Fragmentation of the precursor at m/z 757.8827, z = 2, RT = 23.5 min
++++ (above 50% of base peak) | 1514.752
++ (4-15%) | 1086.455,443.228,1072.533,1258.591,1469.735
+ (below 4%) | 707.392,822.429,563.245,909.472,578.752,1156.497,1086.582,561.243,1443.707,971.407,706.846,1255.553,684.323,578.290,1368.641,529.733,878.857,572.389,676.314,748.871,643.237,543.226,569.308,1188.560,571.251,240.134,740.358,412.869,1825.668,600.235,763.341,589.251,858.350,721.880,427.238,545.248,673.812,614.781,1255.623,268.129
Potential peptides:
  AK(cam)ADYSDYNAVIK [90%]
Elemental formula: C67H103N17O23 | Monoisotopic mass: 1513.7413 Da | Error: +6.3 ppm | Backbone bonds with an ion: 10 of 12 | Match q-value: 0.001 | Precursor neutral mass: 1513.751 Da | Order taken from the database: A3-D4, D7-Y8
Annotation:
  1514.752 prec+
  443.228 b4+
  1072.533 y9+
  1258.591 y11+
  822.429 y7+
  909.472 y8+
  578.752 b10++
  1156.497 b10+
  1443.707 y12+
  971.407 b8+
  1255.553 b11+
  1368.641 b12+
  676.314 b12-NH3++
  748.871 prec-H2O++
  543.226 b9++
  240.134 b2-NH3+
  589.251 b5-NH3+

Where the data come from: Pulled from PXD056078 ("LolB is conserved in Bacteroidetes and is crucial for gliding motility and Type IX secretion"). Species of origin: Flavobacterium johnsoniae. The protease here was trypsin. The instrument was timsTOF Pro.